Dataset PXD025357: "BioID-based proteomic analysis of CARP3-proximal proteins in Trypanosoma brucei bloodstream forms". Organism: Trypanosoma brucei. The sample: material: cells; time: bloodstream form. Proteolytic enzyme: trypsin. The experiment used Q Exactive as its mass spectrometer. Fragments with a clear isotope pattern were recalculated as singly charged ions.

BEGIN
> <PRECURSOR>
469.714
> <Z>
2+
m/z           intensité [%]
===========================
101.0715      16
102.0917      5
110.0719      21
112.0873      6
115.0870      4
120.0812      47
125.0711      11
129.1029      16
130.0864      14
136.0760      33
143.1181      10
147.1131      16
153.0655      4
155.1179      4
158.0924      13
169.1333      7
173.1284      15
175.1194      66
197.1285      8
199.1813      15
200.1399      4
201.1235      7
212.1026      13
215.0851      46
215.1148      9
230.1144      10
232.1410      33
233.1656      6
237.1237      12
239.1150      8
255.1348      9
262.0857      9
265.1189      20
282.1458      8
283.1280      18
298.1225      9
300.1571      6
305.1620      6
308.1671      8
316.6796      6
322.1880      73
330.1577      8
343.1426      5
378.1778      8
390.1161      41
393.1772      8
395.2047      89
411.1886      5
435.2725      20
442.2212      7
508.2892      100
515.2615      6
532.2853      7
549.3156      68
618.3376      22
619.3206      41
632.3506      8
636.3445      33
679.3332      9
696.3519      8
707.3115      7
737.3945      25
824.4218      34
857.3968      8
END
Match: C(+39.99)VM(+15.99)NIFR
Posterior probability: 0.75
Lower-ranked matches: none
What each peak is:
112.09	R-NH3 immonium
120.08	F immonium
158.09	y1-NH3
175.12	y1
215.09	a2
305.16	y2-NH3
322.19	y2
390.12	b3
435.27	y3
532.29	y4-NH3
549.32	y4
632.35	y5-CH4SO
696.35	y5